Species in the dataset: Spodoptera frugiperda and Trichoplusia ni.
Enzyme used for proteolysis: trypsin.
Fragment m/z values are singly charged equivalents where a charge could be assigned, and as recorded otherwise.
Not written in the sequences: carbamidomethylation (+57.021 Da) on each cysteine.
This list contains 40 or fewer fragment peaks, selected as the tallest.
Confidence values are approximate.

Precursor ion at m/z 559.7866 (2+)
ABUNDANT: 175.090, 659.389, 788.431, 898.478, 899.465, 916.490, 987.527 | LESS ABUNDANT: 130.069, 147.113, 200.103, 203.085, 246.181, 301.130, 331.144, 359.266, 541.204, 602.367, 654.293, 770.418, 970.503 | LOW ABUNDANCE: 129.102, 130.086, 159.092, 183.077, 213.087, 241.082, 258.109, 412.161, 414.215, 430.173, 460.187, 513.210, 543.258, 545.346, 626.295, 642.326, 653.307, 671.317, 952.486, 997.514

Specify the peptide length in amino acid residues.
Peptide length = 10 residues.

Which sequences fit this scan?
MAQEGGWIVK
Certainty: very strong

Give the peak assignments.
147.113 y1 | 246.181 y2 | 359.266 y3 | 545.346 y4 | 602.367 y5 | 659.389 y6 | 788.431 y7 | 916.490 y8 | 987.527 y9 | 203.085 b2 | 331.144 b3 | 460.187 b4 | 129.102 y1-H2O | 130.086 y1-NH3 | 770.418 y7-H2O | 898.478 y8-H2O | 899.465 y8-NH3 | 970.503 y9-NH3 | 175.090 a2 | 200.103 internal AQ | 258.109 internal QE | 301.130 internal GGW | 414.215 internal GGWI | 430.173 internal EGGW | 159.092 immonium W

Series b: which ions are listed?
b2, b3 and b4.

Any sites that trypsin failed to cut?
None were missed.